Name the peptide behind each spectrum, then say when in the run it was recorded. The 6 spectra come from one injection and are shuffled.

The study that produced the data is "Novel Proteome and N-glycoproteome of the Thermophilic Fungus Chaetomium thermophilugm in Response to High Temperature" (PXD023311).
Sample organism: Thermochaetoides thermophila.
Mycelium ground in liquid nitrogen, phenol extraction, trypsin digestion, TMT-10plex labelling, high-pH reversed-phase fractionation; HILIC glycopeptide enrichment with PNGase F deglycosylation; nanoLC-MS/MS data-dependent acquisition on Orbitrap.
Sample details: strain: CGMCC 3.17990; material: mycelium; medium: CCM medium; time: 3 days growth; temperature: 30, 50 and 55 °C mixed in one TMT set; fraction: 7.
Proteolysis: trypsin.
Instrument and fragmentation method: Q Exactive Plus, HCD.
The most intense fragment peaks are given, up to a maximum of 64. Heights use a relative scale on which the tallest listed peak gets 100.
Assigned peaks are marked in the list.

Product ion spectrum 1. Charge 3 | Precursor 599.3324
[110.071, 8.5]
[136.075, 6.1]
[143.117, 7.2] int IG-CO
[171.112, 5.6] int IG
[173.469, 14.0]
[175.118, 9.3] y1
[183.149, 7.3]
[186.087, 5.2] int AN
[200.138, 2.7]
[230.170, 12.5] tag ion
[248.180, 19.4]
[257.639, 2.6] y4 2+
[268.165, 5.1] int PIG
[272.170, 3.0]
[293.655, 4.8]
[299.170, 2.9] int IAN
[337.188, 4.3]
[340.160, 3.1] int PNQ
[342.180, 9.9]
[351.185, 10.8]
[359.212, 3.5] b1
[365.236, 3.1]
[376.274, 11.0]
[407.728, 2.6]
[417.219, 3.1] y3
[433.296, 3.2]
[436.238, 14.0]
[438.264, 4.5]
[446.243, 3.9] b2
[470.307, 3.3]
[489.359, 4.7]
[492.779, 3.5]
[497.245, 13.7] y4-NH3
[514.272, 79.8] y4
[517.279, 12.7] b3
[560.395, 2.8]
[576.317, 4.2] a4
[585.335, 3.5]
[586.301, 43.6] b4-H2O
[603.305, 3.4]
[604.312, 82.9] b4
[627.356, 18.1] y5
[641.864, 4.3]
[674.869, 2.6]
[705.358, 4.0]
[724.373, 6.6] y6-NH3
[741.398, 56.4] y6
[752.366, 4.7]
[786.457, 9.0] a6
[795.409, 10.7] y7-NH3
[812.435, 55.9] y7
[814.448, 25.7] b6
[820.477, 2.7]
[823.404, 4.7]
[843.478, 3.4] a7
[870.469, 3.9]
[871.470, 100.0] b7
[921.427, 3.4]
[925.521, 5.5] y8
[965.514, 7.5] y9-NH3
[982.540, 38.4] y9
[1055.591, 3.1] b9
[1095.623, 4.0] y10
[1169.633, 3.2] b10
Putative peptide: [TMT6plex]-ESASPIGIANLPNQR (confidence 99%)
Elution time: 20.7 minutes

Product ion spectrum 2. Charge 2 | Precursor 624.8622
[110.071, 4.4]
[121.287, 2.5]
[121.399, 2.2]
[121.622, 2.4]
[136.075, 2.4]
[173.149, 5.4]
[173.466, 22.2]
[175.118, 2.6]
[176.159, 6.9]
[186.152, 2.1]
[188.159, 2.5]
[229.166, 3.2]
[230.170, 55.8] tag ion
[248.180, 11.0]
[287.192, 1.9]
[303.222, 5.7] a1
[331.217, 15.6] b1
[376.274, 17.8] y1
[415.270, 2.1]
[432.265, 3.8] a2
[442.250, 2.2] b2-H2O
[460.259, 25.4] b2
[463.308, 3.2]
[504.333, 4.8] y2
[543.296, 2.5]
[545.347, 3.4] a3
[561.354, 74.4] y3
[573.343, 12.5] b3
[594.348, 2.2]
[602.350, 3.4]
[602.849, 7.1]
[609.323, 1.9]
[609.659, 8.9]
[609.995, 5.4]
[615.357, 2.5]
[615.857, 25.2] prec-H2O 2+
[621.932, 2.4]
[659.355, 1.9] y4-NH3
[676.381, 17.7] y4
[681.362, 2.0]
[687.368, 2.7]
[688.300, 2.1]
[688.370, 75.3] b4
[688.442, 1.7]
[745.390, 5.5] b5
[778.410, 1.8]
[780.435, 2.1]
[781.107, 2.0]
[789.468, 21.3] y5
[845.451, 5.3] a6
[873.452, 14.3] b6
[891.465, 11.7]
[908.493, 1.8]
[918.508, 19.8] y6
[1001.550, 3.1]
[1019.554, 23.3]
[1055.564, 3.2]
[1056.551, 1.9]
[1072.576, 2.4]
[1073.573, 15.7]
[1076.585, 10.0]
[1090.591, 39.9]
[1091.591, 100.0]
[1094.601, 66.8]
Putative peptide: [TMT6plex]-TELN[Deamidated]GQK[TMT6plex] (confidence 99%)
Elution time: 12.4 minutes

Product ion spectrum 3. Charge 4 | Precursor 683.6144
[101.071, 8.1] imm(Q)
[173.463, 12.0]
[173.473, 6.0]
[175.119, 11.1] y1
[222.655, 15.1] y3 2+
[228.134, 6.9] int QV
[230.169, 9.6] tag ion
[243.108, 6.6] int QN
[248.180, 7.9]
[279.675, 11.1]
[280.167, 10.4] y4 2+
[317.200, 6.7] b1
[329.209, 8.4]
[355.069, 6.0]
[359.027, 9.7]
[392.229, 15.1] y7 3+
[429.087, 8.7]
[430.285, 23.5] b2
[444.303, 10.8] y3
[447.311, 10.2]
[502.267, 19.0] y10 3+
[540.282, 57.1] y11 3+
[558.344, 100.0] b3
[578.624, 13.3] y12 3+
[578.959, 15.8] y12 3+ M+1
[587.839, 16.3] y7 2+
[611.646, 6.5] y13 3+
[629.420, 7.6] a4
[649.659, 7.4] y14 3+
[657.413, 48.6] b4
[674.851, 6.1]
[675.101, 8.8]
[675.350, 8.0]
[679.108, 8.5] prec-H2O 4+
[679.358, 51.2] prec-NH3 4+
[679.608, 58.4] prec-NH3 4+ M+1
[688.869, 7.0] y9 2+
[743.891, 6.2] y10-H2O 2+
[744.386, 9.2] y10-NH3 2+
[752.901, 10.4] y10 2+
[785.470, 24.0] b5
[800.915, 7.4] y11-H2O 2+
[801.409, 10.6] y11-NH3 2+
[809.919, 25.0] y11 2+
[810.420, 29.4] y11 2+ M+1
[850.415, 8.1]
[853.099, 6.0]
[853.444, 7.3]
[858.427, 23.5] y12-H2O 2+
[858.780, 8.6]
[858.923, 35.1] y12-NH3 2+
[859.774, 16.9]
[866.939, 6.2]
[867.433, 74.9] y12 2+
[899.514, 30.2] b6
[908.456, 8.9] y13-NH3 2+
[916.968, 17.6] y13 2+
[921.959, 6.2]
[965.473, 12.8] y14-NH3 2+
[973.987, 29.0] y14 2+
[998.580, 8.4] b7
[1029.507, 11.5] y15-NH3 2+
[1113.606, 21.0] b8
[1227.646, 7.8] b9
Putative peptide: [TMT6plex]-SLQVQNVN[Deamidated]NQSDK[TMT6plex]EEDRLR (confidence 95%)
Elution time: 14.0 minutes

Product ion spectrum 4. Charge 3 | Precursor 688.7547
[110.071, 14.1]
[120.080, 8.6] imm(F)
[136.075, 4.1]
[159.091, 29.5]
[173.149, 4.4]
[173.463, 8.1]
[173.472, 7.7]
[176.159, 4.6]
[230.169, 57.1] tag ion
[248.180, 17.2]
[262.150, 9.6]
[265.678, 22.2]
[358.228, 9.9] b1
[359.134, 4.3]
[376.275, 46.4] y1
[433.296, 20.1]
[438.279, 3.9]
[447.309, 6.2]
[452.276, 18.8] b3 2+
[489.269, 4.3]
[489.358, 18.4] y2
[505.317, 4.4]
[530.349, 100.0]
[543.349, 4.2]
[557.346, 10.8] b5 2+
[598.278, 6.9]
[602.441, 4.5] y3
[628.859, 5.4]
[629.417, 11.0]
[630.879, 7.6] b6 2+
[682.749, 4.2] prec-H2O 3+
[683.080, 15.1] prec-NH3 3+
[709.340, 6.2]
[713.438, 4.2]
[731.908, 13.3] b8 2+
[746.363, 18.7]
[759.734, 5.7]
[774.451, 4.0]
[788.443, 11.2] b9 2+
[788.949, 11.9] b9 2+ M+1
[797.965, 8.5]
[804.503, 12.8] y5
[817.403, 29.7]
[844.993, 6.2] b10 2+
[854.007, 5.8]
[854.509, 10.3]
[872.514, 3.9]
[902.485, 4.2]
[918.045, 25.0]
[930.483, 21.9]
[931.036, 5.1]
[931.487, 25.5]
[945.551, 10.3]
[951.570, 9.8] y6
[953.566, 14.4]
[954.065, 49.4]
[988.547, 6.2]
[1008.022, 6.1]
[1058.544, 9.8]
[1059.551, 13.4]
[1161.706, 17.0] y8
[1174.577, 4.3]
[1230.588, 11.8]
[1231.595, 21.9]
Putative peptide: [TMT6plex]-QM[Carbamidomethyl]K[TMT6plex]PLFDSLIK[TMT6plex] (confidence 90%)
Elution time: 28.6 minutes

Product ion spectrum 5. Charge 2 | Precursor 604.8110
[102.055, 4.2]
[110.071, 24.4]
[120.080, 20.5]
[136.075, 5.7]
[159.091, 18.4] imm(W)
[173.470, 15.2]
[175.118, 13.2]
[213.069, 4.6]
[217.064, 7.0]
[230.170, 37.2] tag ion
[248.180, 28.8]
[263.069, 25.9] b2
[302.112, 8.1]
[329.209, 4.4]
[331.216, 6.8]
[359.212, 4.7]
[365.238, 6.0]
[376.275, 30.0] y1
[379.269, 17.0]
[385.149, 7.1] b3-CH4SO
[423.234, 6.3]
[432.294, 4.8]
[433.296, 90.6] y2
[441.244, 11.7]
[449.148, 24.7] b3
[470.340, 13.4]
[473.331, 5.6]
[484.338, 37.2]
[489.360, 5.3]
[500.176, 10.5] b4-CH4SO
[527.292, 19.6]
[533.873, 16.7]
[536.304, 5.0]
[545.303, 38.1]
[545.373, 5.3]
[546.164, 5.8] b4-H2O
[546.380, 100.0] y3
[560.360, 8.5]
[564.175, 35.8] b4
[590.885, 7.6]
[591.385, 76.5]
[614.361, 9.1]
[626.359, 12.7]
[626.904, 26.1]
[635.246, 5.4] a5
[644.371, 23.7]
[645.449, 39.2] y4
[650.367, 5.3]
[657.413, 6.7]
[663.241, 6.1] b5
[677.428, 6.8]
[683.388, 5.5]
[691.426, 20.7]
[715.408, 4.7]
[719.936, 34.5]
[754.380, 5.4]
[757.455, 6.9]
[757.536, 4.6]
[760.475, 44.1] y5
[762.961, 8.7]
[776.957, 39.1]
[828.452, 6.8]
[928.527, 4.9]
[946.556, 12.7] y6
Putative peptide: M[Oxidation]DWDVLGK[TMT6plex] (confidence 99%)
Elution time: 24.2 minutes

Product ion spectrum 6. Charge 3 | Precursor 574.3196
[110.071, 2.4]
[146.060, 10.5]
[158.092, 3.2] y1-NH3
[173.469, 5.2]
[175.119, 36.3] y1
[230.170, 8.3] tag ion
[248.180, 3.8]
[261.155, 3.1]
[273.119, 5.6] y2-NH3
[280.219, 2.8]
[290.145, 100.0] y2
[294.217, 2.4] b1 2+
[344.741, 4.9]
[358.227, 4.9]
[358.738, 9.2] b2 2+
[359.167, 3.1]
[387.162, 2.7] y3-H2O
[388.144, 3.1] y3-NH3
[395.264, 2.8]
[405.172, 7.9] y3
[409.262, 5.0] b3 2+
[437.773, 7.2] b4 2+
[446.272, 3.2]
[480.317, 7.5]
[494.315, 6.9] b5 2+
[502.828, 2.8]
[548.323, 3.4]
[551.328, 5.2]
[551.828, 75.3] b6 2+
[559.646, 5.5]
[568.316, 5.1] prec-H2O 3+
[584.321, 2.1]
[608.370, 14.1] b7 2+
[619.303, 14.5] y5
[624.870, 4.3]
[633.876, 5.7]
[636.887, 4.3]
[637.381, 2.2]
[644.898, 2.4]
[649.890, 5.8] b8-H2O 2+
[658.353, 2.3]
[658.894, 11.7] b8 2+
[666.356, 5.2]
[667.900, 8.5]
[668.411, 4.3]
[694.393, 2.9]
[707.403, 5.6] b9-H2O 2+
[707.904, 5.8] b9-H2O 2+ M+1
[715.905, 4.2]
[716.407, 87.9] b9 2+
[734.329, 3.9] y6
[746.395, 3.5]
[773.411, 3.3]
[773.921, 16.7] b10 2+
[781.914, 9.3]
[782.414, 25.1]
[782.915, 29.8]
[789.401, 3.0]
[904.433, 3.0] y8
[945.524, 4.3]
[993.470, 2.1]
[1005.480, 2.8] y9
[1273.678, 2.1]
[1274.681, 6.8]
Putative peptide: [TMT6plex]-K[TMT6plex]ETGIDLTN[Deamidated]DR (confidence 99%)
Elution time: 14.8 minutes